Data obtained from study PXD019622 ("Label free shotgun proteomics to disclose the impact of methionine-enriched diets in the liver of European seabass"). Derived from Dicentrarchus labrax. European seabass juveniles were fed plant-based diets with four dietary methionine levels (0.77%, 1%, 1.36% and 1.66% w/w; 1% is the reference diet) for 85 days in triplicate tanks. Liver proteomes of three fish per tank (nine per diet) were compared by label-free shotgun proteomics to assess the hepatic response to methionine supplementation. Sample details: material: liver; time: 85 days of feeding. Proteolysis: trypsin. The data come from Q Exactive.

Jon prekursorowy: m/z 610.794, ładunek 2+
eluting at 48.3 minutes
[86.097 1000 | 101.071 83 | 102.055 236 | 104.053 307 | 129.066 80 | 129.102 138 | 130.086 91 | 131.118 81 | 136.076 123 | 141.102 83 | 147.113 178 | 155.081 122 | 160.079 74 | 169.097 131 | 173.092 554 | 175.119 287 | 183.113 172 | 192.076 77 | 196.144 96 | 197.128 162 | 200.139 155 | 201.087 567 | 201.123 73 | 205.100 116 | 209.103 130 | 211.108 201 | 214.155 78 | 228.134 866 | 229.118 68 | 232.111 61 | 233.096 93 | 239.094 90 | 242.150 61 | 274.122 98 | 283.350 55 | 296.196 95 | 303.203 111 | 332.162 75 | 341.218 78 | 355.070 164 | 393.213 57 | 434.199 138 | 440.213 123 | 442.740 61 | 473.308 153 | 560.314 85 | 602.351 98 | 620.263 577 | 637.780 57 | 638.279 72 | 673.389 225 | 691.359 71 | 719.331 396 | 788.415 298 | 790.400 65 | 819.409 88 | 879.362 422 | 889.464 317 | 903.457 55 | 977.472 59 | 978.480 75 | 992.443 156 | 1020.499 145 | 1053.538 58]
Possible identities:
  AEMTDAEGLGVK [secure]
Protein match: Dynactin subunit 1 (LOC127379281, A0A8C4EDC8)
Residues: 908-919
Protein's organism: Dicentrarchus labrax
Measured neutral mass: 1219.573 Da
Order not shown by the fragments: A1-E2, G8-L9, G10-V11
Fragment matches: immonium L/I = 86.097 | immonium E = 102.055 | immonium M = 104.053 | y1-H2O = 129.102 | y1-NH3 = 130.086 | y1 = 147.113 | a2 = 173.092 | b2 = 201.087 | internal GLG = 228.134 | y3 = 303.203 | y5 = 473.308 | y6 = 602.351 | y7 = 673.389 | y8 = 788.415 | y9 = 889.464 | y10 = 1020.499